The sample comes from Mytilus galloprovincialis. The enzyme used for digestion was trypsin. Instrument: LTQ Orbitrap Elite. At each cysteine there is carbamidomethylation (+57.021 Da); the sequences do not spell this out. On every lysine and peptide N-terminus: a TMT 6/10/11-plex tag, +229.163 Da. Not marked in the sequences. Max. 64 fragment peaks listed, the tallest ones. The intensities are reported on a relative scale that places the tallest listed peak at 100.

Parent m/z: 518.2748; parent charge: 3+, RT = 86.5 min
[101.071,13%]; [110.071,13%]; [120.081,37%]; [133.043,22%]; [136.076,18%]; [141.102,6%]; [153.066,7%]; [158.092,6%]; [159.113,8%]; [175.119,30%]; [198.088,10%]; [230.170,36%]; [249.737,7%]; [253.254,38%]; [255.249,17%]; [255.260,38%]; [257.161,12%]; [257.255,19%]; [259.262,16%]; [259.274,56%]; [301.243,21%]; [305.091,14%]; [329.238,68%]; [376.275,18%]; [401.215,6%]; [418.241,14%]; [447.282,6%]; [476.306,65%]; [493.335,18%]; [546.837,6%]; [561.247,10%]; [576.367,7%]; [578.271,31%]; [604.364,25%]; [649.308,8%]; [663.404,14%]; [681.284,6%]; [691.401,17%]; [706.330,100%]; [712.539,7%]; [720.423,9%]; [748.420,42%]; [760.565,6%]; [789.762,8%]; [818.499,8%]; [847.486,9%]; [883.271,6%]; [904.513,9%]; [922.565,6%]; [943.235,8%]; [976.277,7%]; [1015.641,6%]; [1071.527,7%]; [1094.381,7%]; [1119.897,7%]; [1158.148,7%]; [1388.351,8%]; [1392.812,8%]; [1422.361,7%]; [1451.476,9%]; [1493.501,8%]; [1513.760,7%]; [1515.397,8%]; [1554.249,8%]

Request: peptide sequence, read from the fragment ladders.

The 3+ precursor ion, m/z 518.2748, has neutral mass 1551.803 Da.

Stepping through the y ions from the C-terminus, beginning from water plus a proton (19.018):
y1 175.119: +156.101 = R
y 418.241: +243.122 = a gap that may be R + S (this step gives no order)
y 578.271: +160.030 = C(+57.02)
y 649.308: +71.037 = A
y 706.330: +57.022 = G
From the last y ion to the intact peptide (MH+): 846.48 = a stretch of undetermined residues

From the N-terminus, the b series, with one proton (1.007) as its origin:
b1 329.238: +328.231 = V with the terminal +229.16
b2 476.306: +147.068 = F
b3 604.364: +128.058 = Q
b4 691.401: +87.037 = S
b5 748.420: +57.019 = G
b6 847.486: +99.066 = V
b7 904.513: +57.027 = G

Together the steps give VFQSGVGAC(243.122 Da)R, with each open stretch written as its mass.

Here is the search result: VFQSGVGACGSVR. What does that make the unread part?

The gap of 243.122 is GSV, calculated 243.122.
Total: 1551.803 Da calculated, 1551.803 Da from the precursor.

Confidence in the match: firm
What each peak is: 101.071 = immonium Q, 120.081 = immonium F, 133.043 = immonium C(cam), 158.092 = y1-NH3, 175.119 = y1, 230.170 = whole tag, 257.161 = y2-NH3, 301.243 = a1, 305.091 = int. CGS, 329.238 = b1, 401.215 = y4-NH3, 418.241 = y4, 476.306 = b2, 561.247 = y5-NH3, 576.367 = a3, 578.271 = y5, 604.364 = b3, 649.308 = y6, 663.404 = a4, 691.401 = b4, 706.330 = y7, 720.423 = a5, 748.420 = b5, 847.486 = b6, 904.513 = b7